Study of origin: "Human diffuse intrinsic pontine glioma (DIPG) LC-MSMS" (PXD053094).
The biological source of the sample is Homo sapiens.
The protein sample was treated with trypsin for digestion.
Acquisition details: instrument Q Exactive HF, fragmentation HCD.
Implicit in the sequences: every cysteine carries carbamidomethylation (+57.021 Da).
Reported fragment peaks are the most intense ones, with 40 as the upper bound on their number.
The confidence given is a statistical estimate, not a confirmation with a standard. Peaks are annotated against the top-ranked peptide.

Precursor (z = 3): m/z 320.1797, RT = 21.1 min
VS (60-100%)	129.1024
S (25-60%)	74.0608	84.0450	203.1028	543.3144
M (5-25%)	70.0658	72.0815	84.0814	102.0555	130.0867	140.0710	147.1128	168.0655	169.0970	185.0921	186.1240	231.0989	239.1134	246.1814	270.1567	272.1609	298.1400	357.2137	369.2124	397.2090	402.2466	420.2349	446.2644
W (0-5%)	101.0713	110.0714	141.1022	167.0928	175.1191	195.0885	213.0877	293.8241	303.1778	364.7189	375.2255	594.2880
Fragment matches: 147.1128 y(1), 74.0608 y(1)^2, 246.1814 y(2), 375.2255 y(3), 446.2644 y(4), 543.3144 y(5), 272.1609 y(5)^2, 364.7189 y(7)^2, 231.0989 b(2), 129.1024 y(1)-H2O, 130.0867 y(1)-NH3, 357.2137 y(3)-H2O, 420.2349 y(8)-H2O^2, 213.0877 b(2)-H2O, 203.1028 a(2), 141.1022 internal-PA-CO, 169.0970 internal-PA, 186.1240 internal-GK, 298.1400 internal-PAE, 397.2090 internal-PAEV, 70.0658 immonium P, 72.0815 immonium V, 84.0450 immonium E-H2O, 84.0814 immonium K-NH3, 102.0555 immonium E
Peptide: TEGKPAEVK
Match confidence: secure, 99%
Modifications: none; Molecular formula: C41H71N11O15; Precursor error: +4.3 ppm; Explained intensity: 84%; Bonds covered: 6 of 8; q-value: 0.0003; Source protein: Microtubule-associated protein 4 (MAP4, P27816); Protein positions: 839-847; Order not fixed by the main ion series: T1-E2, G3-K4